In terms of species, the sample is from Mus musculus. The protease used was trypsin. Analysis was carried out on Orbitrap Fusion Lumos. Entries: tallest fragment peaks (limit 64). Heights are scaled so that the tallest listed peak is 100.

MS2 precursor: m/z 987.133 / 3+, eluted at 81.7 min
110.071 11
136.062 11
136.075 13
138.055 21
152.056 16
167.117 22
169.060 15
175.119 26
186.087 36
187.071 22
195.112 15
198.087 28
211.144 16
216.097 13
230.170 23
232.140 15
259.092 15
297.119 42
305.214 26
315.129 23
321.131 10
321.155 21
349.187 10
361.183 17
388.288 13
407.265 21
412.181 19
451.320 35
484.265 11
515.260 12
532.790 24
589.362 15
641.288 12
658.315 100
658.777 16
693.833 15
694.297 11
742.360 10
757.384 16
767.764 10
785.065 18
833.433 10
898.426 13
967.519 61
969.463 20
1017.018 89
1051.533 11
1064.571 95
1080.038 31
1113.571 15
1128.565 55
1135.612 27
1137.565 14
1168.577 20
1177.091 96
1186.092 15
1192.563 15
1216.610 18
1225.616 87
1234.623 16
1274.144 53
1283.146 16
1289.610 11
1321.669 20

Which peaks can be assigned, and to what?
175.119 (y1), 232.140 (y2), 361.183 (y3), 658.315 (y6), 757.384 (y7), 967.519 (y9), 484.265 (y9++), 1064.571 (y10), 532.790 (y10++), 1135.612 (y11), 1321.669 (y13), 1017.018 (y19++), 187.071 (b2), 315.129 (b3), 412.181 (b4), 641.288 (y6-NH3), 1051.533 (y20-H3PO4++), 1080.038 (y21-H3PO4++), 1128.565 (y22-H3PO4++), 1177.091 (y23-H3PO4++), 1225.616 (y24-H3PO4++), 1274.144 (y25-H3PO4++), 169.060 (b2-H2O), 297.119 (b3-H2O), 167.117 (int PP-CO), 195.112 (int PP), 198.087 (int SQ-H2O), 211.144 (int PL), 216.097 (int SQ), 259.092 (int EE), 349.187 (int PPPG), 407.265 (int PPLV)

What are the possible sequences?
1. (ac)-GSQPPPPGS(ph)PLSREEGEAPPLVPAEEGR [firm]

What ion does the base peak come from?
The peak at m/z 658.315 is assigned to y6, which represents the last 6 residues (PAEEGR), charge 1+.

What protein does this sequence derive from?
E3 ubiquitin-protein ligase Topors (Topors, Q80Z37), residues 2 to 29.